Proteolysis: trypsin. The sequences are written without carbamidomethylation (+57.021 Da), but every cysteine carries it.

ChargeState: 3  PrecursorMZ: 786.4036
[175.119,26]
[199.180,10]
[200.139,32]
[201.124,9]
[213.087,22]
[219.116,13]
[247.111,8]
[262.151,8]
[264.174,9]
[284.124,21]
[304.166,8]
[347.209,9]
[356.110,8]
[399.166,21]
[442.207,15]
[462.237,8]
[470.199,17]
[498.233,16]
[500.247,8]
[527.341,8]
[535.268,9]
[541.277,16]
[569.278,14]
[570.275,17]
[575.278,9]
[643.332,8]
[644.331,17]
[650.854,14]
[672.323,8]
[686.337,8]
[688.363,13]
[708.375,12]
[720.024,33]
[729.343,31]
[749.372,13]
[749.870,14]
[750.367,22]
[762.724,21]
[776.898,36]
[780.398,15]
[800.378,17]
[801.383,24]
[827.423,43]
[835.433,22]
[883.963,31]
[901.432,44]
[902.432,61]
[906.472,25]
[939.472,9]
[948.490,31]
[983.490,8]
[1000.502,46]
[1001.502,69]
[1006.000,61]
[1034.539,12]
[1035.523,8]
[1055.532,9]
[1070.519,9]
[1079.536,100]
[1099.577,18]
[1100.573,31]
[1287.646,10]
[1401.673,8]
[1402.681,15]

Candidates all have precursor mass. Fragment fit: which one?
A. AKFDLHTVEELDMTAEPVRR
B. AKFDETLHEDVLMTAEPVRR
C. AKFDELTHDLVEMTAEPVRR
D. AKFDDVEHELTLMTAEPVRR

(C)

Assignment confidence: confident, 99%
Fragment matches: 175.119 (y1) | 200.139 (b2) | 264.174 (y4^2) | 347.209 (b3) | 462.237 (b4) | 527.341 (y4) | 650.854 (y11^2) | 708.375 (y12^2) | 720.024 (y18^3) | 762.724 (y19^3) | 776.898 (y13^2) | 780.398 (parent-H2O^3) | 827.423 (y14^2) | 883.963 (y15^2) | 939.472 (y16-H2O^2) | 948.490 (y16^2) | 1006.000 (y17^2) | 1070.519 (y18-H2O^2) | 1079.536 (y18^2)